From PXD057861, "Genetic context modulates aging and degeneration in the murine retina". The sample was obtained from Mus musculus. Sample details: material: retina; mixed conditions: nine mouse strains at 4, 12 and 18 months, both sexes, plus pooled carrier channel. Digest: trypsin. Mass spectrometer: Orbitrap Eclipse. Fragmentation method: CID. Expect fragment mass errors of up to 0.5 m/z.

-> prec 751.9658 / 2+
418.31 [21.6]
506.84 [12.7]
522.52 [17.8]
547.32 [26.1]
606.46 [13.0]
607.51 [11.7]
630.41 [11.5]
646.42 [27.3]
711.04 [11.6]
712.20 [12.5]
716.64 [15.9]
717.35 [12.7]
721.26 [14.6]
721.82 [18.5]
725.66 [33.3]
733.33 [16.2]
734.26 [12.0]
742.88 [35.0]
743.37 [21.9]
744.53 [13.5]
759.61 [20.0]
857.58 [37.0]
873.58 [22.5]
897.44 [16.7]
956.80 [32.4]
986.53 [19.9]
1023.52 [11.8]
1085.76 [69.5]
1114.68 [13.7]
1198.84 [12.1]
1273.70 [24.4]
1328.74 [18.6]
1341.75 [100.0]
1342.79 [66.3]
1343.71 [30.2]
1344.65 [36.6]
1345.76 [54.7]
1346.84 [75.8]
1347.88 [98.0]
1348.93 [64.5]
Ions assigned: y6+ 630.41; y8+ 857.58; y9+ 956.80; y10+ 1085.76; b1+ 418.31; b2+ 547.32; b3+ 646.42; b4+ 759.61; b5+ 873.58; b6+ 986.53; b8+ 1114.68; b10+ 1328.74; parent-H2O++ 742.88
Proposed peptides:
  [TMTpro]-LEVLNLGALTR (confidence 0.99)
Modifications: a TMTpro tag on the N-terminus
Elemental formula: C61[13C]7H120N16[15N]2O19
Error: +1.2 ppm
Matched intensity: 30%
Precursor neutral mass: 1501.917 Da
Stretches of unproven order: G7-A8, L9-T10